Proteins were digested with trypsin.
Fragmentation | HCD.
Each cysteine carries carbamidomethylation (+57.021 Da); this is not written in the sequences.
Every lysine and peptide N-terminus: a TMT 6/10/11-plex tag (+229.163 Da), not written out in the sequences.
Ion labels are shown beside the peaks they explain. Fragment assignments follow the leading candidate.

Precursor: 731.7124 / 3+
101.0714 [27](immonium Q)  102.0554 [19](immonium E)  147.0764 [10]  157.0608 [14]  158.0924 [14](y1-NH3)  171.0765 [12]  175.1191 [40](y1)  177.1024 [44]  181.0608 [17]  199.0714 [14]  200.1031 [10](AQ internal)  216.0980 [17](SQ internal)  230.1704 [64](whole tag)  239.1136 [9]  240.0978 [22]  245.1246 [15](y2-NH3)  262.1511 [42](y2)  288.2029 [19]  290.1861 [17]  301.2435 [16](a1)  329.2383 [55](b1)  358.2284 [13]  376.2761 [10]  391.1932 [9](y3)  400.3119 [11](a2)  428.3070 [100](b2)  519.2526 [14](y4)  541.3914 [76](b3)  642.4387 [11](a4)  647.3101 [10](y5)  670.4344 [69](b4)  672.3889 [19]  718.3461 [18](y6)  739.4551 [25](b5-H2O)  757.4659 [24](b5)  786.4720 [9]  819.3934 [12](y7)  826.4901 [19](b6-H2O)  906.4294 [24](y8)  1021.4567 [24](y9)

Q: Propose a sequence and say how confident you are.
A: VVLESSSQLDSTAQQESR (99%)

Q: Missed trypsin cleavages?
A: None.

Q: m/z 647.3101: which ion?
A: At m/z 647.3101: y5, corresponding to the last 5 residues (QQESR), charge 1+.

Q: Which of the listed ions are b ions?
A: b1, b2, b3, b4 and b5.